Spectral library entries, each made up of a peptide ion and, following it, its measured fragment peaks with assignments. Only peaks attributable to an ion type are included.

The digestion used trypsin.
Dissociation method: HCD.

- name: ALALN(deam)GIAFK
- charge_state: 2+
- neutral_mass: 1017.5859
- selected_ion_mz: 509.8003
mass         Rel. Int.    Annotation
======================================
84.081       0.104        Imm-K-NH3
86.097       1.000        Imm-L/I
120.081      0.200        Imm-F
129.102      0.123        y1-H2O
130.086      0.050        y1-NH3
143.118      0.018        internal-GI-CO
147.113      0.100        y1
157.133      0.818        a2
171.112      0.017        internal-GI
185.128      0.501        b2
256.165      0.171        b3
286.140      0.032        internal-LN(deam)G
294.181      0.090        y2
357.175      0.057        internal-ALN(deam)G
365.218      0.088        y3
535.322      0.083        y5
541.297      0.022        b6
633.326      0.015        y6-NH3
650.350      0.260        y6
763.432      0.103        y7
834.469      0.127        y8
Probability: 99%